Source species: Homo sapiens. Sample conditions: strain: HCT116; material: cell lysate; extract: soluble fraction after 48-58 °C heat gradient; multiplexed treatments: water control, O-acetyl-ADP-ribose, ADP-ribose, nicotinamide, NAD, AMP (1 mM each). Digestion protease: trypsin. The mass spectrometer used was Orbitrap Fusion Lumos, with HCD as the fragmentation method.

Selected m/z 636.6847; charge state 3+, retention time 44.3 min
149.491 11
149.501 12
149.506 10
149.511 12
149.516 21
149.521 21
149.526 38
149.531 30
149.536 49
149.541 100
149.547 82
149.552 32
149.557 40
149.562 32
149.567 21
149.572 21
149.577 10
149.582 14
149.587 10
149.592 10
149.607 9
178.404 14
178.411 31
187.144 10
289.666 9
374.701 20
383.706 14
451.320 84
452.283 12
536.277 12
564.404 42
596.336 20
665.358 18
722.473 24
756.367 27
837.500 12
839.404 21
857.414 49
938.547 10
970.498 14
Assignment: [TMTpro]-FSGC[Carbamidomethyl]TLTDGTLK[TMTpro]
Confidence: 0.99
Lower-ranked matches: -
PTMs: a TMTpro tag on the N-terminus, carbamidomethylation on C4 and a TMTpro tag on K12; Formula: C71[13C]14H140N16[15N]4O26S; Error: +0.2 ppm; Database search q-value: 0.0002; Protein: Vacuolar protein sorting-associated protein 53 homolog (VPS53, Q5VIR6); Neutral mass: 1907.032 Da; Stretches of unproven order: S2-G3, G9-T10
Interpreted peaks:
451.320,y1+
857.414,b5+
564.404,y2+
756.367,b4+
722.473,y4+
839.404,b5-H2O+
596.336,b3+
970.498,b6+
452.283,b1+
837.500,y5+
938.547,y6+